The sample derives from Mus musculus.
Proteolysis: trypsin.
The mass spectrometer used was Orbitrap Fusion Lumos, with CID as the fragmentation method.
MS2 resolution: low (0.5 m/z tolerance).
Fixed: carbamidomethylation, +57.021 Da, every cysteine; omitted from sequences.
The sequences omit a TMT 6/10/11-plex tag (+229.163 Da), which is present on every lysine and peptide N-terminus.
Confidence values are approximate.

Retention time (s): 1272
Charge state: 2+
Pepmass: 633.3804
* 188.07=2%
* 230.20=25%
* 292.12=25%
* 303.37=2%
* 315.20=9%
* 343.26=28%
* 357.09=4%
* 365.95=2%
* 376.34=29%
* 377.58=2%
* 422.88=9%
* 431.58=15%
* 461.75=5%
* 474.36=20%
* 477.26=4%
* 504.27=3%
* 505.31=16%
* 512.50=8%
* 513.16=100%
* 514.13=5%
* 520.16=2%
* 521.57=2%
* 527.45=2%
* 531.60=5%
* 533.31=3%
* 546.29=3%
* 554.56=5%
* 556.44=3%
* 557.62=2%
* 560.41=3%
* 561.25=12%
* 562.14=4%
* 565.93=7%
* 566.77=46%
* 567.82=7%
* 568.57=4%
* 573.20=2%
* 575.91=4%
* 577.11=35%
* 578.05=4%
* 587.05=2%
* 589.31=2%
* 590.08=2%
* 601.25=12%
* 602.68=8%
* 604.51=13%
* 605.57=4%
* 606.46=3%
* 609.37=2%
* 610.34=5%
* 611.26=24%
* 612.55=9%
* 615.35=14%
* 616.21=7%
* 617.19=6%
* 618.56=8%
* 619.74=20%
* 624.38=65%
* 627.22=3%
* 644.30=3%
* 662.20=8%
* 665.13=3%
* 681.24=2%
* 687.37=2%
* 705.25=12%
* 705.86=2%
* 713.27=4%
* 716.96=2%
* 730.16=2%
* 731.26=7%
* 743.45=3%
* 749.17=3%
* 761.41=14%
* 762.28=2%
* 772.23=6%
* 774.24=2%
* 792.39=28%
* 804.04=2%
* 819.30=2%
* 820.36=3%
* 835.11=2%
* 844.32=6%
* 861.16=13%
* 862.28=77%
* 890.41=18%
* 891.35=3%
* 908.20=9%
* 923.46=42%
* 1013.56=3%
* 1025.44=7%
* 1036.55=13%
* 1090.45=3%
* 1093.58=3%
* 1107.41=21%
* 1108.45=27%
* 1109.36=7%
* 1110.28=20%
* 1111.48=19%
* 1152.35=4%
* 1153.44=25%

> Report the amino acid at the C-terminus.
Lysine, symbol K.

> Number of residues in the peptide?
7 residues.

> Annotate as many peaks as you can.
376.34 = y1 | 505.31 = y2 | 604.51 = y3 | 792.39 = y5 | 923.46 = y6 | 343.26 = b1 | 474.36 = b2 | 561.25 = b3 | 761.41 = b5 | 890.41 = b6 | 687.37 = y4-H2O | 644.30 = b4-H2O | 743.45 = b5-H2O | 315.20 = a1 | 533.31 = a3 | 624.38 = p-H2O 2+ | 562.14 = b3 13C | 605.57 = y3 13C | 762.28 = b5 13C | 891.35 = b6 13C

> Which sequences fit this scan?
LMSTVEK [firm, 99%]